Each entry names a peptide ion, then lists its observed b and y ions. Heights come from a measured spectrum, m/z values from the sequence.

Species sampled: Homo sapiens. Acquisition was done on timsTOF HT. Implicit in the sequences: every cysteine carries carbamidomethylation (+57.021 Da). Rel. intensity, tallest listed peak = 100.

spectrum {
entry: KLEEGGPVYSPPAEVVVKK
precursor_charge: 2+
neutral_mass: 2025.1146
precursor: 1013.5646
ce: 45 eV
ion 614.314: 100 <b6>
ion 966.598: 47 <y9>
ion 1060.531: 92 <b10>
ion 1157.584: 31 <b11>
ion 1469.836: 46 <y14>
}

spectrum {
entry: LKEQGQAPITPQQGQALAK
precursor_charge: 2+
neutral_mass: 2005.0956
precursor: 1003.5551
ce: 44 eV
ion 402.271: 100 <y4>
ion 556.309: 46 <b5>
ion 587.351: 17 <y6>
ion 684.367: 41 <b6>
ion 755.405: 24 <b7>
ion 843.468: 20 <y8>
ion 940.521: 31 <y9>
ion 965.541: 17 <b9>
ion 1041.569: 17 <y10>
ion 1066.589: 52 <b10>
ion 1251.706: 25 <y12>
ion 1604.839: 25 <b15>
}

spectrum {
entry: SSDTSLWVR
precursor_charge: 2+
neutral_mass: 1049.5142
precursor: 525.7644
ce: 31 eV
ion 460.267: 80 <y3>
ion 573.351: 49 <y4>
ion 660.383: 24 <y5>
ion 761.430: 100 <y6>
ion 876.410: 76 <b8>
ion 876.457: 26 <y7>
ion 963.489: 64 <y8>
}

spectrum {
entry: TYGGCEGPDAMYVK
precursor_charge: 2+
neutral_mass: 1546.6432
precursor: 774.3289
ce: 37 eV
ion 246.181: 100 <y2>
ion 409.245: 70 <y3>
ion 539.192: 41 <b5>
ion 540.285: 17 <y4>
ion 611.322: 70 <y5>
ion 668.234: 70 <b6>
ion 725.256: 89 <b7>
ion 823.402: 75 <y7>
ion 880.423: 50 <y8>
ion 937.336: 49 <b9>
ion 1008.373: 17 <b10>
ion 1009.466: 32 <y9>
ion 1139.413: 57 <b11>
ion 1169.497: 65 <y10>
ion 1226.518: 24 <y11>
ion 1283.539: 47 <y12>
ion 1302.477: 56 <b12>
}

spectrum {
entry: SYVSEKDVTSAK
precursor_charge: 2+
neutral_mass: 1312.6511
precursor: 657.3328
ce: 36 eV
ion 350.171: 49 <b3>
ion 620.325: 100 <y6>
ion 877.463: 48 <y8>
ion 908.436: 57 <b8>
ion 964.495: 48 <y9>
ion 1063.563: 45 <y10>
ion 1167.553: 32 <b11>
}

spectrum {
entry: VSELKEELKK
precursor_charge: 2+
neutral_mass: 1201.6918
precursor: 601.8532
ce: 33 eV
ion 316.150: 31 <b3>
ion 429.234: 81 <b4>
ion 646.377: 63 <y5>
ion 774.472: 49 <y6>
ion 815.415: 100 <b7>
ion 928.499: 34 <b8>
ion 1016.599: 53 <y8>
ion 1056.594: 94 <b9>
ion 1103.631: 35 <y9>
}

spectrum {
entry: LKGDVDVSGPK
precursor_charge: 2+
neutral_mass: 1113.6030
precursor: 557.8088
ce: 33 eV
ion 244.166: 29 <y2>
ion 301.187: 35 <y3>
ion 388.219: 13 <y4>
ion 487.287: 100 <y5>
ion 513.303: 20 <b5>
ion 602.314: 25 <y6>
ion 628.330: 57 <b6>
ion 701.383: 30 <y7>
ion 873.431: 24 <y9>
ion 1001.526: 31 <y10>
}

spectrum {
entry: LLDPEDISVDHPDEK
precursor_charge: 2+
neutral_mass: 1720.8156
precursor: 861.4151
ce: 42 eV
ion 342.202: 68 <b3>
ion 488.235: 83 <y4>
ion 625.294: 86 <y5>
ion 683.325: 42 <b6>
ion 740.321: 72 <y6>
ion 796.409: 77 <b7>
ion 839.389: 75 <y7>
ion 926.421: 99 <y8>
ion 1039.505: 100 <y9>
ion 1154.532: 60 <y10>
ion 1380.628: 51 <y12>
ion 1495.655: 41 <y13>
}

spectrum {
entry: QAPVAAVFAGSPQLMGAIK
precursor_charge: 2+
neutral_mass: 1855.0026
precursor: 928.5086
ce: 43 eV
ion 388.255: 86 <y4>
ion 519.296: 33 <y5>
ion 538.298: 65 <b6>
ion 632.380: 77 <y6>
ion 637.367: 27 <b7>
ion 784.435: 37 <b8>
ion 855.472: 24 <b9>
ion 857.491: 38 <y8>
ion 912.494: 45 <b10>
ion 944.523: 100 <y9>
ion 1001.545: 35 <y10>
ion 1072.582: 15 <y11>
ion 1219.650: 40 <y12>
ion 1318.719: 59 <y13>
ion 1389.756: 21 <y14>
ion 1559.861: 20 <y16>
}